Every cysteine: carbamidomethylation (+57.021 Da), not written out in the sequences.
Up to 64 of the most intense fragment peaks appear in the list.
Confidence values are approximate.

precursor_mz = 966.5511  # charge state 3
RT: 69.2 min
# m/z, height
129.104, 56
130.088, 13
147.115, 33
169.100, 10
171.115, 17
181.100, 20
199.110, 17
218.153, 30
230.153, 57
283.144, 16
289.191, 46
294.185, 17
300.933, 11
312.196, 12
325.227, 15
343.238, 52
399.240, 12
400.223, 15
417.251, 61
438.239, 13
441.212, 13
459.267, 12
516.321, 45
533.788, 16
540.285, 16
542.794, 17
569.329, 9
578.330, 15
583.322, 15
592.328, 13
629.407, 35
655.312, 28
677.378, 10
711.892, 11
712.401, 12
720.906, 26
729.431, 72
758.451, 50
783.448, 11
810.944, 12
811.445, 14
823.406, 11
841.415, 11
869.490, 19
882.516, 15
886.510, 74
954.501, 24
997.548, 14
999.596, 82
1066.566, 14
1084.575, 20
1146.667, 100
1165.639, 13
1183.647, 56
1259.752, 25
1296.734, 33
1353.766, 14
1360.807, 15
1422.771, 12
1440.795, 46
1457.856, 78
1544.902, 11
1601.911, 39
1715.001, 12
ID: TKIPANSAVDSVIGSPTLFLQELVQAAK
Confidence: very strong
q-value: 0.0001 | Source protein: Triosephosphate isomerase (tpiA, A0AAW9K5N2) | Species: Carnobacterium maltaromaticum | Precursor neutral mass: 2896.631 Da
Interpreted peaks: 1146.67 y10, 999.60 y9, 1457.86 y13, 886.51 y8, 729.43 y13^2, 417.25 y4, 230.15 b2, 129.10 y1-H2O, 1183.65 b12, 343.24 b3, 758.45 y7, 289.19 y3, 1440.80 b15, 516.32 y5, 1601.91 y15, 629.41 y6, 1296.73 b13, 147.12 y1, 218.15 y2, 1259.75 y11, 181.10 internal PT-H2O, 1084.58 b11, 869.49 y8-NH3, 171.12 internal AV, 199.11 internal PT, 294.19 internal PTL-H2O, 542.79 b11^2, 540.29 internal PANSAV, 533.79 b11-H2O^2, 283.14 internal PAN, 1360.81 y12, 583.32 b12-H2O^2, 400.22 y4-NH3, 325.23 b3-H2O, 882.52 b9, 1353.77 b14, 811.45 b17-H2O^2 M+1, 1066.57 b11-H2O, 997.55 b10, 592.33 b12^2, 441.21 internal PANSA, 130.09 y1-NH3, 1165.64 b12-H2O, 459.27 internal PTLF, 1422.77 b15-H2O, 810.94 b17-H2O^2, 1715.00 y16, 312.20 internal PTL, 399.24 y4-H2O, 1544.90 y14, 783.45 b8, 711.89 b15-H2O^2, 677.38 b14^2, 169.10 internal PA

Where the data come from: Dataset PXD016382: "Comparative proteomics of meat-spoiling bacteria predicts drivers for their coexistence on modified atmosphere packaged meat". The proteins were cleaved with trypsin. Fragment spectra were generated by HCD and measured on Q Exactive HF-X.